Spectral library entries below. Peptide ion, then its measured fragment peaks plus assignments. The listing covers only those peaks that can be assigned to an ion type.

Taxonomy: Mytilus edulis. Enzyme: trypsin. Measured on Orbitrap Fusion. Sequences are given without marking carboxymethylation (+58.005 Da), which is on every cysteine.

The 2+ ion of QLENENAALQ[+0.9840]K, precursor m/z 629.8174
'147.113': 539 "y1", '214.155': 999 "a2",
'224.140': 336 "b2-H2O", '225.124': 368 "b2-NH3",
'242.152': 302 "b2", '244.093': 210 "internal-EN",
'258.147': 430 "y2-H2O", '389.242': 282 "y3",
'460.281': 340 "y4", '531.315': 501 "y5",
'597.261': 240 "b5-NH3", '620.817': 846 "precursor-H2O++",
'621.318': 867 "precursor-H2O++ 13C", '645.362': 557 "y6",
'781.351': 451 "b7-H2O", '852.390': 559 "b8-H2O",
'888.452': 777 "y8", '965.472': 465 "b9-H2O",
'1017.491': 899 "y9"
Certainty: 0.98